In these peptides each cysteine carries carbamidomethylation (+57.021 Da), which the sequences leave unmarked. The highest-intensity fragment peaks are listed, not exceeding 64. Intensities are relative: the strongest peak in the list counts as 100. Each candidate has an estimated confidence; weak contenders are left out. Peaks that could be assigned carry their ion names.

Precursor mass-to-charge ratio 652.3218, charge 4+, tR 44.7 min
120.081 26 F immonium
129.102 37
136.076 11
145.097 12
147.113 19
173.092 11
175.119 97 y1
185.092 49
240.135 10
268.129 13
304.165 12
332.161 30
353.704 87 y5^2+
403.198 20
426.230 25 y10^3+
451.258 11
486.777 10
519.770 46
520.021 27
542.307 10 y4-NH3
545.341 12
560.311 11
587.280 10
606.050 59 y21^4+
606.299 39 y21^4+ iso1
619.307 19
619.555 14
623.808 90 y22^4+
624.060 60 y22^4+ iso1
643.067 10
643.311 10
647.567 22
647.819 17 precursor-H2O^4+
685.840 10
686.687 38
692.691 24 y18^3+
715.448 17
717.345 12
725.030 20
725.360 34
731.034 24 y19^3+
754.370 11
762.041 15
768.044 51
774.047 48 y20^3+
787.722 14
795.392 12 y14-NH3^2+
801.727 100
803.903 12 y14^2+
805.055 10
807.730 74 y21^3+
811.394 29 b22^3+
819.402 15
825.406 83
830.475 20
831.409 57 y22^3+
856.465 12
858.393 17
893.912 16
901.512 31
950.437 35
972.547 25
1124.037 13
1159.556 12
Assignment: [+43.0058]-AATEDERLAGSGEGERLDFLRDR 90%
Formula: C106H172N36O41; Calculated mass: 2605.2481 Da; Mass error: +3.8 ppm; Share of listed intensity explained: 43%; Species: Homo sapiens; Precursor neutral mass: 2605.258 Da; Order not fixed by the main ion series: E6-A9, G10-E13, G14-D18, F19-D22

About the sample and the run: Source organism: Homo sapiens. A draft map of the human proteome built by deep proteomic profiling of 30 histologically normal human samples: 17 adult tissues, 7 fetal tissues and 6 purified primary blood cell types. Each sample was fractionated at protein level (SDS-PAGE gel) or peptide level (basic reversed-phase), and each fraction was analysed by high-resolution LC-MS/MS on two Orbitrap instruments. The sample was digested using trypsin. Fragmentation was carried out by HCD.